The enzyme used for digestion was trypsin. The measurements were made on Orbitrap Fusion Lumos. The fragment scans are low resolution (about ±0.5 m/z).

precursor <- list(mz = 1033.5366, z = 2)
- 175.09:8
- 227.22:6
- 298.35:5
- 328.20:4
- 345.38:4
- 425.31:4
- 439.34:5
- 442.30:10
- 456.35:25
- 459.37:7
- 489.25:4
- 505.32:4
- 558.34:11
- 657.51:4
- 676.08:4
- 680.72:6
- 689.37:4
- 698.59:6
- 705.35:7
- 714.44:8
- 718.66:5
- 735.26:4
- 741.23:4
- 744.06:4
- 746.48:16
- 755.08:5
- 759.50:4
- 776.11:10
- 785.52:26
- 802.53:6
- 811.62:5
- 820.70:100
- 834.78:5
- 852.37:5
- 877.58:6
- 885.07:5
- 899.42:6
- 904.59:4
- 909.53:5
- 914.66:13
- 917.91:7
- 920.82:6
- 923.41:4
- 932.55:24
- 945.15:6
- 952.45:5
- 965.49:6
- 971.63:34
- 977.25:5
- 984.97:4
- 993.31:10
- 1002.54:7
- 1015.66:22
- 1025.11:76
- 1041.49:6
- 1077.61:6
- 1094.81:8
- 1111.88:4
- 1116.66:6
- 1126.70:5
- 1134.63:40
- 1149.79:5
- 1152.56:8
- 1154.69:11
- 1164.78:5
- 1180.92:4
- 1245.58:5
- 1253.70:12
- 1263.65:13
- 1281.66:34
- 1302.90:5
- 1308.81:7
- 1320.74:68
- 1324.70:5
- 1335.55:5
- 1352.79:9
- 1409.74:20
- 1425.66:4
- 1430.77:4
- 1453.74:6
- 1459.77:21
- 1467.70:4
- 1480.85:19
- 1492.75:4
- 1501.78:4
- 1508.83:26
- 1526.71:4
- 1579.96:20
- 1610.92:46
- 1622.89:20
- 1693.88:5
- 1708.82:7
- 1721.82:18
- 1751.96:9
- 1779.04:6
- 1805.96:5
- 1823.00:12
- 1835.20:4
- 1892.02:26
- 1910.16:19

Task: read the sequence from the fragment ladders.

The precursor, m/z 1033.5366 with charge state 2+, has neutral mass 2065.059 Da.

Reading from the C-terminal end, the y series starts at water plus a proton (19.018):
y1 175.09: +156.07 = R
y3 345.38: +170.29 = a gap consistent with A + V, or G + L/I
y4 459.37: +113.99 = N
y5 558.34: +98.97 = V
y6 657.51: +99.17 = V
y7 714.44: +56.93 = G
y(n) 971.63: +257.19 = a gap consistent with A + W, or C(+57.02) + P, or E + K/Q, or R + T
y(n) 1134.63: +163.00 = Y
y(n) 1263.65: +129.02 = E
y(n) 1320.74: +57.09 = G
The whole peptide (MH+) lies 745.33 above the last y ion, matching an unread stretch

b series, N-terminal end first, starting from the mass of a proton (1.007):
b2 227.22: +226.21 = a gap consistent with E + P, or L/I + L/I
b3 298.35: +71.13 = A
b(n) 746.48: +448.13 = an unread stretch
b(n) 932.55: +186.07 = a gap consistent with W, or A + D, or E + G, or S + V
b(n) 1152.56: +220.01 = a gap consistent with G + Y
b(n) 1281.66: +129.10 = E
b(n) 1352.79: +71.13 = A
b(n) 1409.74: +56.95 = G
b(n) 1508.83: +99.09 = V
b(n) 1721.82: +212.99 = a gap consistent with G + R, or N + V
b(n) 1892.02: +170.20 = a gap consistent with A + V, or G + L/I
From the end of the b ladder to the whole peptide (MH+, less water): 156.04 = R

From b 1152.56, y 971.63 and the neutral mass: 57.12 = G

Reading, N- to C-terminus: <gap 226.21>A<gap 448.13>GEYGEAGVVN<gap 170.20>R (unresolved stretches are given as masses).

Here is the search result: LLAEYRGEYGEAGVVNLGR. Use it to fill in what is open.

LL weighs 226.168, for the gap of 226.21.
EYR weighs 448.207, for the gap of 448.13.
LG weighs 170.106, for the gap of 170.20.
Calculated mass 2065.059 Da; observed 2065.059 Da.

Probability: 99%
Annotated peaks: y1 175.09, b2 227.22, b3 298.35, y3-NH3 328.20, y3 345.38, y4-NH3 442.30, y4 459.37, y5 558.34, y6 657.51, y7 714.44, b6 746.48, y8 or b7-H2O 785.52, y15++ 820.70, y16++ 885.07, a8 904.59, y9 or b8-H2O 914.66, b8 932.55, y10 971.63, b9-H2O 1077.61, y11-H2O 1116.66, y11 1134.63, b10 1152.56, a11 1253.70, y12 1263.65, b11 1281.66, y13 1320.74, a12 1324.70, b12 1352.79, b13 1409.74, y14-NH3 1459.77, a14 1480.85, b14 1508.83, a15 1579.96, y15-NH3 1622.89, a16 1693.88, b16 1721.82, y16-NH3 1751.96, y17-NH3 1823.00, b18 1892.02